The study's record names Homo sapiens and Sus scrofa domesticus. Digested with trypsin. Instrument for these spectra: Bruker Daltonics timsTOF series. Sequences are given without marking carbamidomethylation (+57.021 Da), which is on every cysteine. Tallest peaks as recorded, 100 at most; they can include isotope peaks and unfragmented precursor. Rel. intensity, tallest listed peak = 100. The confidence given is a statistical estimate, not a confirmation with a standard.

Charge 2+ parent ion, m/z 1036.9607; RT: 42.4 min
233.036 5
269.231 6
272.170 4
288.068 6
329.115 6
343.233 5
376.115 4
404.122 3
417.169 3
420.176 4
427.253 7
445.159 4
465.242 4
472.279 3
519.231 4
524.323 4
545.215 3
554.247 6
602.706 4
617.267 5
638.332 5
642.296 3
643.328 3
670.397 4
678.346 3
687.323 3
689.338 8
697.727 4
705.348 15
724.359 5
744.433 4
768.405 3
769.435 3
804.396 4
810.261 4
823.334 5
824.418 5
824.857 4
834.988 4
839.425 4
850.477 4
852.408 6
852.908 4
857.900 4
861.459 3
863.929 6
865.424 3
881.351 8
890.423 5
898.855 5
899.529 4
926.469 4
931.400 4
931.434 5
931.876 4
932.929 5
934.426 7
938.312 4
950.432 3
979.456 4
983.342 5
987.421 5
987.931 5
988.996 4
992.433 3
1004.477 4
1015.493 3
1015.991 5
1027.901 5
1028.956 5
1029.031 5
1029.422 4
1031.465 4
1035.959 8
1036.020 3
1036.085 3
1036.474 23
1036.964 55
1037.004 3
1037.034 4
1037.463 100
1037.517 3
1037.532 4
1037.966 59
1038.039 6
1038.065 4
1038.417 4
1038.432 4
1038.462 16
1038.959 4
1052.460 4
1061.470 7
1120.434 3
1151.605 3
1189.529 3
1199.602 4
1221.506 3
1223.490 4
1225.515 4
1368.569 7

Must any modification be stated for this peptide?
Yes. Modification list: deamidation on N5.

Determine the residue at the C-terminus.
Arginine, written R.

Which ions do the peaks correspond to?
272.170 -> y(2), 519.231 -> y(4), 689.338 -> y(6), 1061.470 -> y(10), 1221.506 -> y(11), 1368.569 -> y(12), 881.351 -> y(15)²⁺, 987.421 -> y(17)²⁺, 427.253 -> b(4), 705.348 -> b(6), 852.408 -> b(7), 687.323 -> b(6)-H2O, 1052.460 -> b(9)-NH3, 824.418 -> a(7), 987.931 -> y(17)²⁺ M+1

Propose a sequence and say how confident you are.
VLVDN[Deamidated]YFCGAEDGLSCPR
Match probability: 95%